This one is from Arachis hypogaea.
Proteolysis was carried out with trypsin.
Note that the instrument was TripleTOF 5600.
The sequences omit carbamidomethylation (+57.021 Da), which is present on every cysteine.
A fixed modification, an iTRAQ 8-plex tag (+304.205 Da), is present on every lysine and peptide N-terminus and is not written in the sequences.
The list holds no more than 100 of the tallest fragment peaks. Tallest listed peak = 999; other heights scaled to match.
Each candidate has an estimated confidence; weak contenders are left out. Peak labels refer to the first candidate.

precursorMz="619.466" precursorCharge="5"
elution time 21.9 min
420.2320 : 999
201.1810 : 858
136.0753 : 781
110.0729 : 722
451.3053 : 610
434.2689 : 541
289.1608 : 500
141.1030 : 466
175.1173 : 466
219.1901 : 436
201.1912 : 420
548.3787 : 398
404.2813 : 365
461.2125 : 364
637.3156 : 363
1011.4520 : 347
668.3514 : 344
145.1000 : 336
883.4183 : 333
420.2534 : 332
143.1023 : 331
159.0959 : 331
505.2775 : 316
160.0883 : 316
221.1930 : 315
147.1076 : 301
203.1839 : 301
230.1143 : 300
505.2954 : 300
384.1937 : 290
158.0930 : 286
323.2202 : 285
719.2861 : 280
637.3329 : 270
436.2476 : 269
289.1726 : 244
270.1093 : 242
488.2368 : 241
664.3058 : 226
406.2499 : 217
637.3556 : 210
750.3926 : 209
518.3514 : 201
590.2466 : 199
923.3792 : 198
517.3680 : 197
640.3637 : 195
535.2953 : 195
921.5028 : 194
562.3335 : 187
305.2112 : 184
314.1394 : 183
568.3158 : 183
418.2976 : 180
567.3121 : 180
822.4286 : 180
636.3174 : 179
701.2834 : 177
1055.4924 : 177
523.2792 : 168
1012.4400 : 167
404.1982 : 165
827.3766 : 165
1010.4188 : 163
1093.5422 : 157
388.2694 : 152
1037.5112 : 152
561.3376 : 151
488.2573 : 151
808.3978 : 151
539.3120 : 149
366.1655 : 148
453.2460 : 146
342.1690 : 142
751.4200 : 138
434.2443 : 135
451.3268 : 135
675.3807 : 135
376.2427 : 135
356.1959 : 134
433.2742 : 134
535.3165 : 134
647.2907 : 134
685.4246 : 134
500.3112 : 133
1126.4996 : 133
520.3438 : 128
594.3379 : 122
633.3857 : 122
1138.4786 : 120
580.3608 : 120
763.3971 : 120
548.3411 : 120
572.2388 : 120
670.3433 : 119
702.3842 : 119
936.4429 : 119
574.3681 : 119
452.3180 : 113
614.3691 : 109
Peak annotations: 158.0930 y(1)-NH3 | 175.1173 y(1) | 289.1608 y(3) | 305.2112 whole tag | 420.2320 b(1) | 461.2125 y(5) | 539.3120 a(2) | 567.3121 b(2) | 572.2388 y(6)-H2O | 590.2466 y(6) | 636.3174 b(3)-H2O | 701.2834 y(7)-H2O | 719.2861 y(7) | 883.4183 b(5) | 923.3792 y(9) | 1010.4188 y(10) | 1012.4400 b(6) | 1138.4786 y(11)
Proposed peptide: DFSNDEGSFPASGAPATQSGFEEGDGGR 0.90
PTMs: only the fixed ones
Calculated mass: 3092.3538 Da
Bond coverage: 12 of 27
Order taken from the database: S3-D5, G7-T17, G20-F21, G24-D25